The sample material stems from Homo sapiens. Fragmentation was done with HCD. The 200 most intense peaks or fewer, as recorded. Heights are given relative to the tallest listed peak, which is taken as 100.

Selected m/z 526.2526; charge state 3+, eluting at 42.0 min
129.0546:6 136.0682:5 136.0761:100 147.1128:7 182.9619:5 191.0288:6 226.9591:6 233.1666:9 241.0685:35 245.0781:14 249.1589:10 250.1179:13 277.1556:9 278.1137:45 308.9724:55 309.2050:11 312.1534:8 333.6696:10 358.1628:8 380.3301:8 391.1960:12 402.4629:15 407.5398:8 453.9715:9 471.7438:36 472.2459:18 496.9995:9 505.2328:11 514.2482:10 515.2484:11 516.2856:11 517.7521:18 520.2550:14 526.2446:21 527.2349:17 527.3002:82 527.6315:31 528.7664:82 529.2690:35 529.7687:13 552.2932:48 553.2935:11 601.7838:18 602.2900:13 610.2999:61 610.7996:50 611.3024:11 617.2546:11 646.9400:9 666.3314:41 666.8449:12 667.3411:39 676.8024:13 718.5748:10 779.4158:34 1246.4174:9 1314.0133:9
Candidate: EDLYNYINPHNGK (confidence 0.99)
Modifications: none
Calculated mass: 1575.7318 Da
Mass error: +2.7 ppm
Explained intensity: 60%
Protein: Ribonucleoside-diphosphate reductase large subunit (RRM1, P23921)
Residues: 99-111
Stretches of unproven order: E1-D2, P9-G12
Matched peaks: 136.0761 (Y immonium), 528.7664 (y9^2+), 610.2999 (y10^2+), 610.7996 (y10^2+ iso1), 552.2932 (y5), 278.1137 (YN internal), 666.3314 (y6), 471.7438 (y8^2+), 529.2690 (y9^2+ iso1), 779.4158 (y7), 601.7838 (y10-NH3^2+), 472.2459 (y8^2+ iso1), 245.0781 (b2), 520.2550 (precursor-H2O^3+), 602.2900 (y10-NH3^2+ iso1), 529.7687 (y9^2+ iso2), 250.1179 (YN-CO internal), 666.8449 (y11^2+), 391.1960 (LYN internal), 553.2935 (y5 iso1), 611.3024 (y10^2+ iso2), 617.2546 (b5-H2O), 249.1589 (LY-CO internal), 333.6696 (y6^2+), 277.1556 (LY internal), 358.1628 (b3), 147.1128 (y1)